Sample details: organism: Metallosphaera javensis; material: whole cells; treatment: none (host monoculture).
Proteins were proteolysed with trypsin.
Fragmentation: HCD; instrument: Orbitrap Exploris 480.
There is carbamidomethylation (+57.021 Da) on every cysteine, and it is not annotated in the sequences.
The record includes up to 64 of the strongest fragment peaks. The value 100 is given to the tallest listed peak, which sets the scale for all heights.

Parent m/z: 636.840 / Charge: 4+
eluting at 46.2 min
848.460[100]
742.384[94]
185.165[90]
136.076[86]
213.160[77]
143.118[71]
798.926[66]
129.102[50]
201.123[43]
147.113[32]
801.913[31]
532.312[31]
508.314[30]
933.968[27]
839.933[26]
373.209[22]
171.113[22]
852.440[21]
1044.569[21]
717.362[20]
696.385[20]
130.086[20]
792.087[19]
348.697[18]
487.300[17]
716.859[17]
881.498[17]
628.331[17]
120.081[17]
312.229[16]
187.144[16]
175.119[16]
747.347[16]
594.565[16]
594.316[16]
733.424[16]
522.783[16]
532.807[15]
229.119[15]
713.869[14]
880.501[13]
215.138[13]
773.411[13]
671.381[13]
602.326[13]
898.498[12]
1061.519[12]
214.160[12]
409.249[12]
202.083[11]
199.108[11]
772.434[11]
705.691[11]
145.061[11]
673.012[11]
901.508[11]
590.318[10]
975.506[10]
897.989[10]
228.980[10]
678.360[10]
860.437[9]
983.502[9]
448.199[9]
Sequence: GLPPTLVYTGLNDDRVHPMHALK
Match confidence: 90%
Modified residues: none; Elemental formula: C114H182N32O32S; Monoisotopic mass: 2543.3319 Da; Matched intensity: 36%; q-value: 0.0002; Neutral mass: 2543.331 Da
Fragment ions: 129.102 (y1-18), 130.086 (y1-17), 136.076 (Y immonium), 143.118 (a2), 147.113 (y1), 171.113 (b2), 348.697 (y6^2), 409.249 (LPPT internal), 508.314 (PPTLV internal), 594.316 (y21^4), 594.565 (y21^4 M+1), 602.326 (y10^2), 671.381 (PPTLVY internal), 696.385 (y6), 716.859 (y12^2), 717.362 (y12^2 M+1), 792.087 (y21^3), 801.913 (y14^2), 852.440 (y15^2), 933.968 (y16^2), 983.502 (y17^2)